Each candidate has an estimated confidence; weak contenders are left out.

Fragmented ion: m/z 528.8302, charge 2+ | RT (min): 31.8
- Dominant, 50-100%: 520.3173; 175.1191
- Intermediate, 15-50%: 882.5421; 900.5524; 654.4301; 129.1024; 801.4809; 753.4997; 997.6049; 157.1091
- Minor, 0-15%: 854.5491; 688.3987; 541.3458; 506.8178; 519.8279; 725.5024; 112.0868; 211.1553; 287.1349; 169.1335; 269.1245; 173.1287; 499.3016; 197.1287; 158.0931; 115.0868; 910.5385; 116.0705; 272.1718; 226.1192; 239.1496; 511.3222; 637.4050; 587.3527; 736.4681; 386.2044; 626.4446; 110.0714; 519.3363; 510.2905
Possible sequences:
1. RVITALVER: 0.99
Theoretical neutral mass: 1055.6451 Da
Intensity explained: 73%
Protein: Kinesin-like protein KIF11 (KIF11, P52732)
Organism: Homo sapiens
Neutral mass: 1055.646 Da
Order taken from the database: none
Fragment assignments: imm R-NH3 112.0868, y1-H2O 157.1091, y1-NH3 158.0931, y1 175.1191, b2-NH3 239.1496, y2-NH3 287.1349, y3-NH3 386.2044, prec-H2O++ 519.8279, prec-NH3++ 520.3173, b5 541.3458, y5 587.3527, b6-NH3 637.4050, b6 654.4301, y6 688.3987, a7 725.5024, b7-NH3 736.4681, b7 753.4997, y7 801.4809, a8 854.5491, b8 882.5421, y8 900.5524

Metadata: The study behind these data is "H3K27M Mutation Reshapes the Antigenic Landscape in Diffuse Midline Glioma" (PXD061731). The sample comes from Homo sapiens. Conditions of this sample: strain: BT245; material: cells; genotype: H3K27M knockout (mutant H3F3A allele disrupted); health: diffuse midline glioma, H3K27-altered; treatment: untreated; medium: tumour stem medium; extract: HLA class I immunoprecipitation (W6/32). No protease was added before measurement. Peptides were fragmented with HCD and the spectra were recorded on Orbitrap Exploris 480.